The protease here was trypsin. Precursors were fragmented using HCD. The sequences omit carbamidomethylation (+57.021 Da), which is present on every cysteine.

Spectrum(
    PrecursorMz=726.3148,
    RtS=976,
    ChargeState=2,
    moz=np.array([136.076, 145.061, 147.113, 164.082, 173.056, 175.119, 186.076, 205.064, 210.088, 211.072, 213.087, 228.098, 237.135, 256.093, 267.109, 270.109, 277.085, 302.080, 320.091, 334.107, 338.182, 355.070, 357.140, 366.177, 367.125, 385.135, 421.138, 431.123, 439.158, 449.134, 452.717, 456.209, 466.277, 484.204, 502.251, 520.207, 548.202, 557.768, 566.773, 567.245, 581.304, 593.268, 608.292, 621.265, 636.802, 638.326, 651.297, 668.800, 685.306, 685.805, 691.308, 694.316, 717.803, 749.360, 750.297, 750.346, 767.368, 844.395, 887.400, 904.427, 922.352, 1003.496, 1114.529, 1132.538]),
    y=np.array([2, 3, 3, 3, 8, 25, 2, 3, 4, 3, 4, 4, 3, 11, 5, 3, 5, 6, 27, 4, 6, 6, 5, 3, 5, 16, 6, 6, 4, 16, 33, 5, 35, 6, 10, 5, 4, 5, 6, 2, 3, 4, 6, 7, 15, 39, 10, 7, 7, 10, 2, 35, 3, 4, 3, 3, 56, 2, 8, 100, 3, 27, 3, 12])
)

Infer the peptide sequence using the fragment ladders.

Precursor m/z 726.3148 at 2+ works out to 1450.615 Da neutral mass.

Here is the y series, read from the C-terminus and starting from water plus a proton (19.018):
y1 175.119: +156.101 = R
y2 338.182: +163.063 = Y
y3 466.277: +128.095 = K
y4 581.304: +115.027 = D
y5 638.326: +57.022 = G
y6 767.368: +129.042 = E
y7 904.427: +137.059 = H
y8 1003.496: +99.069 = V
y9 1132.538: +129.042 = E
Going from the last y ion to the whole peptide (MH+): 319.08 = an open gap

The b series goes from the N-terminus, and its starting value is a proton (1.007):
b2 173.056: +172.049 = perhaps D + G (order unknown)
b3 320.091: +147.035 = M(+15.99)
b4 449.134: +129.043 = E
b5 548.202: +99.068 = V

That gives <gap 172.049>M(ox)EVHEGDKYR; these steps do not settle the rest.

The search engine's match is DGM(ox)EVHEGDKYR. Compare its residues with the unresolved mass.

The gap of 172.049 is DG, calculated 172.048.
The whole peptide comes to 1450.615 Da, against 1450.615 measured.

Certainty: high, 99%
Fragment ions:
y1	175.119
y2	338.182
y3	466.277
y4	581.304
y5	638.326
y6	767.368
y7	904.427
y7^2	452.717
y8	1003.496
y8^2	502.251
y9	1132.538
y9^2	566.773
y11^2	668.800
b2	173.056
b3	320.091
b4	449.134
b5	548.202
y6-H2O	749.360
y6-NH3	750.346
y7-NH3	887.400
y9-H2O	1114.529
y9-H2O^2	557.768
y11-CH4SO^2	636.802
b3-CH4SO	256.093
b3-H2O	302.080
b4-CH4SO	385.135
b4-H2O	431.123
b5-CH4SO	484.204
b6-CH4SO	621.265
b9-CH4SO	922.352
a2	145.061
a4	421.138
a5	520.207
parent-CH4SO^2	694.316
parent-NH3^2	717.803
int GM(ox)	205.064
int VH	237.135
int HE	267.109
int M(ox)E	277.085
int GM(ox)E	334.107
int EVH	366.177
int HEGD	439.158
Imm-Y	136.076